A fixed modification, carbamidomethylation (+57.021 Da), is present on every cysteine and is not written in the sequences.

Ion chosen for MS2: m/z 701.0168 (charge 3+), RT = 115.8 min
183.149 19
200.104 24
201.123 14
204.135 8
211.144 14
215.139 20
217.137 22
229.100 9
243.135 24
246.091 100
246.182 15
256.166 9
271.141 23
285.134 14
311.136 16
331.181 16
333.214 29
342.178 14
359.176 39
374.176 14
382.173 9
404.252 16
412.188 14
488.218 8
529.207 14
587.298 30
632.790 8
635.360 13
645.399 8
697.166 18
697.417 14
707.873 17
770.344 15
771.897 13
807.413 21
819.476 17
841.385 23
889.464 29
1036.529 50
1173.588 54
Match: (carb)-AMIEAGAAAVHFEDQLASVK
Conf.: 85%
Close rivals: other, probability 15%
Chemical formula: C91H145N25O30S | Theoretical neutral mass: 2100.0310 Da | Share of listed intensity explained: 70% | Bonds covered: 12 of 19 | Neutral mass: 2100.029 Da | Residues whose order the peaks leave open: A1-M2, G6-A7, A8-V10, E13-D14, Q15-L16, V19-K20
Annotation:
183.149 19 unknown
200.104 24 internal AGA
201.123 14 unknown
204.135 8 unknown
211.144 14 unknown
215.139 20 internal IE-CO
217.137 22 unknown
229.100 9 unknown
243.135 24 internal IE
246.091 100 b2
246.182 15 y2
256.166 9 unknown
271.141 23 internal AGAA
285.134 14 internal HF
311.136 16 unknown
331.181 16 a3
333.214 29 y3
342.178 14 unknown
359.176 39 b3
374.176 14 internal MIE
382.173 9 unknown
404.252 16 y4
412.188 14 unknown
488.218 8 b4
529.207 14 internal HFED
587.298 30 y10++
632.790 8 unknown
635.360 13 unknown
645.399 8 y6
697.166 18 unknown
697.417 14 unknown
707.873 17 y13++
770.344 15 unknown
771.897 13 y15++
807.413 21 y16++
819.476 17 unknown
841.385 23 unknown
889.464 29 y8
1036.529 50 y9
1173.588 54 y10

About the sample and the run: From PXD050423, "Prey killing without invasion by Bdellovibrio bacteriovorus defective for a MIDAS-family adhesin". Sample details: organism: Escherichia coli prey with Bdellovibrio bacteriovorus predator; strain: B. bacteriovorus HD100 Δbd0875 on E. coli S17-1; material: empty bdelloplasts enriched by Percoll gradient; genotype: predator deletion of bd0875 (MIDAS adhesin). Digested with trypsin. These are HCD spectra acquired on Q Exactive.